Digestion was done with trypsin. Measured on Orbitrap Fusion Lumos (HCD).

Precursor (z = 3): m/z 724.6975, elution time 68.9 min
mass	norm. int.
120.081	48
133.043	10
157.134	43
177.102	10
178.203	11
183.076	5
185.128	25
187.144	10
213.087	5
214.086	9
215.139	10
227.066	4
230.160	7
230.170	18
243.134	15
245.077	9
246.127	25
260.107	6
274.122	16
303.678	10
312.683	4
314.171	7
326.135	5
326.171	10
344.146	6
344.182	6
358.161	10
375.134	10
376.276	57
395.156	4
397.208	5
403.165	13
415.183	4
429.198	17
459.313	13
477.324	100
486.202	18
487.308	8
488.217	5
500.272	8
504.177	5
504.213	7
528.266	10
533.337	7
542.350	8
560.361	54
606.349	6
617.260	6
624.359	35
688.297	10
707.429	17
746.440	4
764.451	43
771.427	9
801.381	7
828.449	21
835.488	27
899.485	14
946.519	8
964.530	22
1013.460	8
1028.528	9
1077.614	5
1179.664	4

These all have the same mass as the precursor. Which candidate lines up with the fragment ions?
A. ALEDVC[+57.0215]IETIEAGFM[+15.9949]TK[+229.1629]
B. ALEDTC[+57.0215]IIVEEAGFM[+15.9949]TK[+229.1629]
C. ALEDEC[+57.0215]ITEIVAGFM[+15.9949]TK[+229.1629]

A
Counting the matched b and y ions gives 14 for A, 11 for B and 10 for C.

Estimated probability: 0.99
Fragment annotation: y1+ at 376.28 | y2+ at 477.32 | y3+ at 624.36 | y3++ at 312.68 | y4+ at 771.43 | y5+ at 828.45 | y6+ at 899.49 | y7+ at 1028.53 | b2+ at 185.13 | b3+ at 314.17 | b4+ at 429.20 | b5+ at 528.27 | b6+ at 688.30 | b7+ at 801.38 | y2-H2O+ at 459.31 | y2-H2O++ at 230.16 | y3-CH4SO+ at 560.36 | y3-H2O+ at 606.35 | y3-H2O++ at 303.68 | y4-CH4SO+ at 707.43 | y5-CH4SO+ at 764.45 | y6-CH4SO+ at 835.49 | y7-CH4SO+ at 964.53 | y8-CH4SO+ at 1077.61 | b9-H2O+ at 1013.46 | a2+ at 157.13 | a5+ at 500.27 | internal TI-CO at 187.14 | internal TI at 215.14 | internal ED-H2O at 227.07 | internal LE at 243.13 | internal ED at 245.08 | internal C[+57.0215]I-CO at 246.13 | internal VC[+57.0215] at 260.11 | internal C[+57.0215]I at 274.12 | internal EDV-H2O at 326.14 | internal IET-H2O at 326.17 | internal EDV at 344.15 | internal IET at 344.18 | internal LED at 358.16 | internal DVC[+57.0215] at 375.13 | internal C[+57.0215]IE at 403.17 | internal DVC[+57.0215]I at 488.22 | internal EDVC[+57.0215] at 504.18 | internal C[+57.0215]IET at 504.21 | imm. F at 120.08 | imm. C(cam) at 133.04 | intact tag at 230.17